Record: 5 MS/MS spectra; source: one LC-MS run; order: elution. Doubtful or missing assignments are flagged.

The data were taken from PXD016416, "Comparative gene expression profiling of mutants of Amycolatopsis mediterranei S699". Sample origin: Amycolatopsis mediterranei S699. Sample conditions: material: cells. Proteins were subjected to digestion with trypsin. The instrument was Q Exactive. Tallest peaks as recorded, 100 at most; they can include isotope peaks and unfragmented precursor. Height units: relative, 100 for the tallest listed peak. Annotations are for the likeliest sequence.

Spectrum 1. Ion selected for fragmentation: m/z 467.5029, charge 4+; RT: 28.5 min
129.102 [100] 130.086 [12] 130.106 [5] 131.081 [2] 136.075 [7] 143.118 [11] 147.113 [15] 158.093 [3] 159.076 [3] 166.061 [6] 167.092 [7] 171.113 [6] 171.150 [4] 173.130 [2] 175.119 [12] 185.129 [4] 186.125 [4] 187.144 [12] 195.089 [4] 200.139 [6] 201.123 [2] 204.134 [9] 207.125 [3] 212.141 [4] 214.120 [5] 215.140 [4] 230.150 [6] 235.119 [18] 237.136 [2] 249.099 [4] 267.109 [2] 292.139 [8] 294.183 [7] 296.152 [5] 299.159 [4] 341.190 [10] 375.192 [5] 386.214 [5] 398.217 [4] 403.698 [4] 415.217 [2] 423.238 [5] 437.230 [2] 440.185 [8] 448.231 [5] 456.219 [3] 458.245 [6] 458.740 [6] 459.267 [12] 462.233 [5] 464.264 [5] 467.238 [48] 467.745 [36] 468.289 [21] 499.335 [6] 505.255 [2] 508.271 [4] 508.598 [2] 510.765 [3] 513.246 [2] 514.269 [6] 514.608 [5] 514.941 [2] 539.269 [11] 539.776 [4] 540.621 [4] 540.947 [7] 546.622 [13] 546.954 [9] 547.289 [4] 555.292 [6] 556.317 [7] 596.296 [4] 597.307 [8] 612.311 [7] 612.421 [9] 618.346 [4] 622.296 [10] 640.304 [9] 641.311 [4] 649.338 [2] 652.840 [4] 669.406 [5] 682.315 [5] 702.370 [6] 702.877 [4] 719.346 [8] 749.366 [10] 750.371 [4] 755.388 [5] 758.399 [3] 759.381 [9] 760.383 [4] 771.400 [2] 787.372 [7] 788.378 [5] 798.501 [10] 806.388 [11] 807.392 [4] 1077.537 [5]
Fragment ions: y1 +K = 147.11, y2 +G = 204.13, y3 +H = 341.19, y4 +D = 456.22, y5 +V = 555.29, y6 +H(cam) = 749.37, y6^2 = 375.19, y7 +G = 806.39, y7^2 = 403.70, y9^2 +TI = 510.77, y10 +G = 1077.54, y10^2 = 539.27, y12^2 +NI = 652.84, y13^2 +V = 702.37, y14^3 +H = 514.27, y15^3 +P = 546.62, b2 +TK = 230.15, b4 +PH = 464.26, y1-18 = 129.10, y1-17 = 130.09, y2-18 = 186.13, b2-18 = 212.14, b14-17^2 = 755.39, PHVN internal = 448.23, y1-18 13C = 130.11, y14^3 13C = 514.61, y14^3 13C2 = 514.94, y10^2 13C = 539.78, y15^3 13C = 546.95, y15^3 13C2 = 547.29, y13^2 13C = 702.88, y6 13C = 750.37, y7 13C = 807.39
Best candidate: TKPHVNIGTIGH(cam)VDHGK
Estimated probability: 35%
Also possible: TKPHVNIGTIGHVD(cam)HGK (20%); TKPHVNIGTIGHVDH(cam)GK (20%); other (25%)

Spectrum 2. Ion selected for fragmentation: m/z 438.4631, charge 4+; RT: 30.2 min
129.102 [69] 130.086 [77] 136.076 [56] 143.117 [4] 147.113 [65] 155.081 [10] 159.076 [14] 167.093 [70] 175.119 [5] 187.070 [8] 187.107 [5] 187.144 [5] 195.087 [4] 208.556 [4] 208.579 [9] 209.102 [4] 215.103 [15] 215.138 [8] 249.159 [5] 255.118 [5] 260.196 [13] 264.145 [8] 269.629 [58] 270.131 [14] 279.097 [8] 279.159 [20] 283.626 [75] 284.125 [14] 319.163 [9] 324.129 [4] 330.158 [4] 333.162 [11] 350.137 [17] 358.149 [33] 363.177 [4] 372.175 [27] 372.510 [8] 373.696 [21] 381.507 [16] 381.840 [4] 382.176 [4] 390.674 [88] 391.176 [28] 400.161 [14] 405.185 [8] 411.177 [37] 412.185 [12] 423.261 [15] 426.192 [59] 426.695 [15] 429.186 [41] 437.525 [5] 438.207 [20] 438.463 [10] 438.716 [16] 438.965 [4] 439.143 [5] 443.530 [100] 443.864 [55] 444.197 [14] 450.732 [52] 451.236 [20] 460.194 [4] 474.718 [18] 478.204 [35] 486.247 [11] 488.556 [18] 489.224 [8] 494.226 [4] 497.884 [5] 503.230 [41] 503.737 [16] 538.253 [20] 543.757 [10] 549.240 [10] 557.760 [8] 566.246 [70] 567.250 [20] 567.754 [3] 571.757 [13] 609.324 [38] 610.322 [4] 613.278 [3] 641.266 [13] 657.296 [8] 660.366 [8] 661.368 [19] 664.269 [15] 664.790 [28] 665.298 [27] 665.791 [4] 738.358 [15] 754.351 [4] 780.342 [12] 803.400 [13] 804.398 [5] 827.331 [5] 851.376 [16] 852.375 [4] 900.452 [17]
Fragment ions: y1 +K = 147.11, y2 +I = 260.20, y3 +Y = 423.26, y5 +AD = 609.32, y6^2 +H = 373.70, y7 +G = 803.40, y8 +P = 900.45, y8^2 = 450.73, y9^2 +A = 486.25, y10^2 +D = 543.76, b1 +(cam)-H = 195.09, b2 +Y = 358.15, b3 +A = 429.19, b4 +H = 566.25, b4^2 = 283.63, b5^2 +V = 333.16, b6 +D = 780.34, b6^2 = 390.67, b7 +A = 851.38, b7^2 = 426.19, b8^2 +P = 474.72, b9^2 +G = 503.23, b10^2 +H = 571.76, b10^3 = 381.51, b11^3 +A = 405.19, b12^2 +D = 664.79, b12^3 = 443.53, b13^3 +Y = 497.88, y1-18 = 129.10, y1-17 = 130.09, b3-18 = 411.18, b9-18^2 = 494.23, a1 = 167.09, a2 = 330.16, a4 = 538.25, prec^4 = 438.46, PG internal = 155.08, DA-28 internal = 159.08, DA internal = 187.07, VD-28 internal = 187.11, AH internal = 209.10, VD internal = 215.10, DY internal = 279.10, DAP internal = 284.13, HAD internal = 324.13, ADY internal = 350.14, APGH internal = 363.18, PGHAD internal = 478.20, PGHADY internal = 641.27, immonium Y = 136.08, b10^3 13C = 381.84, b10^3 13C2 = 382.18, b6^2 13C = 391.18, b7^2 13C = 426.70, prec^4 13C = 438.72, prec^4 13C2 = 438.97, b12^3 13C = 443.86, b12^3 13C2 = 444.20, y8^2 13C = 451.24, b4 13C = 567.25, y5 13C = 610.32, y7 13C = 804.40, b7 13C = 852.38
Best candidate: (cam)-HYAHVDAPGHADYIK
Estimated probability: 50%
Also possible: H(cam)YAHVDAPGHADYIK (35%)

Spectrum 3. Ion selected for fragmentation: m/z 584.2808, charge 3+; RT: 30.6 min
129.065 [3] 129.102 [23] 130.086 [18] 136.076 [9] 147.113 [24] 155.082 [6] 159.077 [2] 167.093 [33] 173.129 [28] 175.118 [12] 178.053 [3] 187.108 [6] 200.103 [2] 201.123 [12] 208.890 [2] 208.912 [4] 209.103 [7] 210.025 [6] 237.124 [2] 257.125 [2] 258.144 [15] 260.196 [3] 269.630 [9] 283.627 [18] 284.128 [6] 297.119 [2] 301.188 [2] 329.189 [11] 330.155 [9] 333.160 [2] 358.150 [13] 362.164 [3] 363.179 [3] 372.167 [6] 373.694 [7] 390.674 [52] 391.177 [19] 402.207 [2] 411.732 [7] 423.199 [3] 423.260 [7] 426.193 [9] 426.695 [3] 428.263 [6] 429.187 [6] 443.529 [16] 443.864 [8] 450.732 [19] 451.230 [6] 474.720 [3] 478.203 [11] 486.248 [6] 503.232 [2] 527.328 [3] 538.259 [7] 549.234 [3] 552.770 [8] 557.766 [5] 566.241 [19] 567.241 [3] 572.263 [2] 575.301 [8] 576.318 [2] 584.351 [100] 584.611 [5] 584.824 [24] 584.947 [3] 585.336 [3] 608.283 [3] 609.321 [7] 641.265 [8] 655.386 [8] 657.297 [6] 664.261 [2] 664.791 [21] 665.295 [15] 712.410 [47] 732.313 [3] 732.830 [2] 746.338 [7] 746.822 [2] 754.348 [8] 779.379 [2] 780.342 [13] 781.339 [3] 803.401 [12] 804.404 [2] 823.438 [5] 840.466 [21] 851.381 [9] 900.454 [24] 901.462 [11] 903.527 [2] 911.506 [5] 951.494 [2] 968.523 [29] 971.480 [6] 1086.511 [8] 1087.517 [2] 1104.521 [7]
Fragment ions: y1 +K = 147.11, y2 +I = 260.20, y3 +Y = 423.26, y5 +AD = 609.32, y6^2 +H = 373.69, y7 +G = 803.40, y7^2 = 402.21, y8 +P = 900.45, y8^2 = 450.73, y9^2 +A = 486.25, y10 +D = 1086.51, b2 +H(cam)Y = 358.15, b3 +A = 429.19, b4 +H = 566.24, b4^2 = 283.63, b5^2 +V = 333.16, b6 +D = 780.34, b6^2 = 390.67, b7 +A = 851.38, b7^2 = 426.19, b8^2 +P = 474.72, b9^2 +G = 503.23, b12^2 +HAD = 664.79, y1-18 = 129.10, y1-17 = 130.09, a1 = 167.09, a2 = 330.16, PG internal = 155.08, AH internal = 209.10, APGH internal = 363.18, YAH internal = 372.17, AHVD internal = 423.20, PGHAD internal = 478.20, PGHADY internal = 641.27, immonium Y = 136.08, b4^2 13C = 284.13, b6^2 13C = 391.18, b7^2 13C = 426.70, y8^2 13C = 451.23, b4 13C = 567.24, b12^2 13C = 665.30, b6 13C = 781.34, y7 13C = 804.40, y8 13C = 901.46, y10 13C = 1087.52
Best candidate: H(cam)YAHVDAPGHADYIK
Estimated probability: 40%
Also possible: (cam)-HYAHVDAPGHADYIK (25%); HYAH(cam)VDAPGHADYIK (10%); other (25%)

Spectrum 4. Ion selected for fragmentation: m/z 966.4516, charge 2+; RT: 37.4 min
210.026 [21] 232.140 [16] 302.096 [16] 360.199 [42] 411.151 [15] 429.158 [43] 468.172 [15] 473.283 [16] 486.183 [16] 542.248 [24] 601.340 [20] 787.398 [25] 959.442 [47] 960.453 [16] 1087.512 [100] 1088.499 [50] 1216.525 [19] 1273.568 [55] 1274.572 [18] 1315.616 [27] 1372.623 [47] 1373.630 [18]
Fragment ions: y2 +GR = 232.14, y3 +Q = 360.20, y4 +I = 473.28, y5 +Q = 601.34, y7 +AD = 787.40, y9 +GD = 959.44, y11 +GA = 1087.51, y12 +E(cam) = 1273.57, y13 +V = 1372.62, b12 = 1216.53, b4-18 = 429.16, b5-18 = 542.25, DAD internal = 302.10, y9 13C = 960.45, y12 13C = 1274.57, y13 13C = 1373.63
Best candidate: DETTIVE(cam)GAGDADQIQGR
Estimated probability: 70%
Also possible: other (30%)

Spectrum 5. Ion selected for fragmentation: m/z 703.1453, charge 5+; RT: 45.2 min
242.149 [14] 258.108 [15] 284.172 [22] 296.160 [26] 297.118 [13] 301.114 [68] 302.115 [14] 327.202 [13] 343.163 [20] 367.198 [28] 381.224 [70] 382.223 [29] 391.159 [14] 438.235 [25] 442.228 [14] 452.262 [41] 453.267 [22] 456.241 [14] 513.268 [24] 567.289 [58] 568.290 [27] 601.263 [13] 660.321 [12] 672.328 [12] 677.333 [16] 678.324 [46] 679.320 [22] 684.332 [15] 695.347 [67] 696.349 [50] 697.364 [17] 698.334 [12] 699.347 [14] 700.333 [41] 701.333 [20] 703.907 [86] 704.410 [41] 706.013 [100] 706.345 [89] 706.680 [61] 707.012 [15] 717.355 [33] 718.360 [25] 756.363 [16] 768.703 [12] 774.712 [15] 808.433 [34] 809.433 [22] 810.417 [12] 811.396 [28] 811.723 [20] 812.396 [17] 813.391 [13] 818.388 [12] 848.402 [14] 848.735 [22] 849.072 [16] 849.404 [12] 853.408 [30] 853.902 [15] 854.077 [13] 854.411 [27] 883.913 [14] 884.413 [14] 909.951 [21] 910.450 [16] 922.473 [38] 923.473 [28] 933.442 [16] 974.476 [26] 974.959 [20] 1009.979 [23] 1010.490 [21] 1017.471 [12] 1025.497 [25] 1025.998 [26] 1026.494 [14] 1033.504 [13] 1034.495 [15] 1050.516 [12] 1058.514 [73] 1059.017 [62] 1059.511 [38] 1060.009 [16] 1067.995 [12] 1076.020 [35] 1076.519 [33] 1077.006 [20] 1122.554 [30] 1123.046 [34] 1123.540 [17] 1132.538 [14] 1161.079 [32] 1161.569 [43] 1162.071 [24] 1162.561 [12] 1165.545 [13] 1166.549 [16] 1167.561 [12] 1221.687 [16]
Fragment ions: y2 +HK = 284.17, y3 +P = 381.22, y4 +A = 452.26, y5 +D = 567.29, y6 +Q = 695.35, y7 +L = 808.43, y8 +N = 922.47, y10 +DQ = 1165.55, b3 +VLN = 327.20, b4 +D = 442.23, b5 +A = 513.27, b7 +FG = 717.36, y6-18 = 677.33, y6-17 = 678.32, y9-17 = 1033.50, y17-18^2 = 974.48, y17-17^2 = 974.96, y18-17^2 = 1025.50, b7-18 = 699.35, b7-17 = 700.33, NDA internal = 301.11, LND internal = 343.16, DAFG internal = 391.16, NDA internal 13C = 302.12, y4 13C = 453.27, y5 13C = 568.29, y6 13C = 696.35, b7-17 13C = 701.33, b7 13C = 718.36, y7 13C = 809.43, y8 13C = 923.47, y18-17^2 13C = 1026.00, y18-17^2 13C2 = 1026.49, y10 13C = 1166.55, y10 13C2 = 1167.56
Best candidate: VLNDAFGIE(cam)QGLMTTVHAYTQDQNLQDAPHK
Estimated probability: 40%
Also possible: VLNDAFGIEQGLM(cam)TTVHAYTQDQNLQDAPHK (20%); VLNDAFGIEQGLMTTVH(cam)AYTQDQNLQDAPHK (5%); other (35%)